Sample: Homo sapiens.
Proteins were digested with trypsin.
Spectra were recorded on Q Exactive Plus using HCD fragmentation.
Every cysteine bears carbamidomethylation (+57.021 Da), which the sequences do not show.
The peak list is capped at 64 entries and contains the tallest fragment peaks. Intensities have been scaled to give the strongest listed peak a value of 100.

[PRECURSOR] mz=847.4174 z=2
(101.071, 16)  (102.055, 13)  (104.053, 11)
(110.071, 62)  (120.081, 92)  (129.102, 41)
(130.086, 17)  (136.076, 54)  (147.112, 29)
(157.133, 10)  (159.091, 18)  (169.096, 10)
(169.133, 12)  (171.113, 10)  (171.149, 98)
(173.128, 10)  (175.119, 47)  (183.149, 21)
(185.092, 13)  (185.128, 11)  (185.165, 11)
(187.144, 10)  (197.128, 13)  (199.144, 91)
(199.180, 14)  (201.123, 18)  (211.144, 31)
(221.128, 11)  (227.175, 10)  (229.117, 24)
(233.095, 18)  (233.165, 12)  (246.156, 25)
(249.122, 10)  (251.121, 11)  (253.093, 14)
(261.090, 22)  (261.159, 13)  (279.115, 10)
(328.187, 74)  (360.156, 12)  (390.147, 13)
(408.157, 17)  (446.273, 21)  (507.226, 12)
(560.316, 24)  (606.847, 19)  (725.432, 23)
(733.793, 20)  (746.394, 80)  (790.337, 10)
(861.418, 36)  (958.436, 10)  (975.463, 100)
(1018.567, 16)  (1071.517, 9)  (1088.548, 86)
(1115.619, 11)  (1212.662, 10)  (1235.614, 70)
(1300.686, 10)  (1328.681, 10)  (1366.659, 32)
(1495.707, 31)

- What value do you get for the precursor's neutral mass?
  A neutral mass of 1692.820 Da follows from (m/z − 1.00728) × 2.

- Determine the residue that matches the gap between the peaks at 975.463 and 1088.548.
  The spacing comes out at 113.085. That corresponds to leucine or isoleucine (L/I), residue mass 113.084.

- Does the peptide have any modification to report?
  No reportable modification.

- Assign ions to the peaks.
  * 102.055 = imm E
* 104.053 = imm M
* 120.081 = imm F
* 157.133 = int IA-CO
* 159.091 = imm W
* 171.149 = a2+
* 173.128 = int SI-CO
* 175.119 = y1+
* 185.128 = int IA
* 199.144 = b2+
* 201.123 = int SI
* 229.117 = int VE
* 233.095 = int EM-CO
* 233.165 = int FL-CO
* 246.156 = y2+
* 251.121 = int MF-CO
* 261.090 = int EM
* 261.159 = int FL
* 279.115 = int MF
* 328.187 = b3+
* 360.156 = int VEM
* 390.147 = int EMF-H2O
* 408.157 = int EMF
* 446.273 = y4+
* 507.226 = int VEMF
* 560.316 = y5+
* 746.394 = y6+
* 861.418 = y7+
* 958.436 = y8-NH3+
* 975.463 = y8+
* 1071.517 = y9-NH3+
* 1088.548 = y9+
* 1235.614 = y10+
* 1366.659 = y11+
* 1495.707 = y12+

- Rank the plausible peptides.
  * VVEMFLNDWNSIAR, 0.90

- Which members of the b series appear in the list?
  b2 and b3.

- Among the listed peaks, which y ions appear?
  y1, y2, y4, y5, y6, y7, y8, y9, y10, y11 and y12.